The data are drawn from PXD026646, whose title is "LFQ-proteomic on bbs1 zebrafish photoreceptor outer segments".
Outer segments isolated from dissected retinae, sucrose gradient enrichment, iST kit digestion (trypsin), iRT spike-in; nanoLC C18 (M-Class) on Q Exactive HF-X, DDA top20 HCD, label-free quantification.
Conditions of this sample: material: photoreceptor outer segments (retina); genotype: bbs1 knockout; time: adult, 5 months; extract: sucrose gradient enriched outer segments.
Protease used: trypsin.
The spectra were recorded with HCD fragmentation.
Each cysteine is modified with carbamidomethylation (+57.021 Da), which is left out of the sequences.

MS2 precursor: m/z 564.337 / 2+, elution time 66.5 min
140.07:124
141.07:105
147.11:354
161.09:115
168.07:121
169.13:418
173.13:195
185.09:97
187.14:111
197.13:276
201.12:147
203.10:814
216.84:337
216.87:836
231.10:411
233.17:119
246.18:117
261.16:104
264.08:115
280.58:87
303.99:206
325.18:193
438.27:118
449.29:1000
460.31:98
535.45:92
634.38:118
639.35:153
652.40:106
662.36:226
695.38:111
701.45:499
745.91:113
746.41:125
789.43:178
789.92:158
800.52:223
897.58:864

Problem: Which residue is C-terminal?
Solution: K, lysine.

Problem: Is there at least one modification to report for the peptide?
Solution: No reportable modification.

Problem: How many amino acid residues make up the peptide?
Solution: It has 10 residues.

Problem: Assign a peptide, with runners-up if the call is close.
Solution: TEPVQLLTVK (firm, 99%)

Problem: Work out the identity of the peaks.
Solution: 449.29 [y(8)++]; 897.58 [y(8)]; 203.10 [a(2)]; 701.45 [y(6)]; 169.13 [int PV-CO]; 231.10 [b(2)]; 147.11 [y(1)]; 197.13 [int PV]; 800.52 [y(7)]; 173.13 [int TV-CO]; 325.18 [int PVQ]; 201.12 [int TV]; 438.27 [int PVQL]; 246.18 [y(2)]; 460.31 [y(4)]

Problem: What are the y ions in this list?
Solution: y1, y2, y4, y6, y7 and y8.

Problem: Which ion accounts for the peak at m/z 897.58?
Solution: The m/z 897.58 peak is y(8), meaning the last 8 residues (PVQLLTVK), charge 1+.

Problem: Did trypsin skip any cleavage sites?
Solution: No missed sites.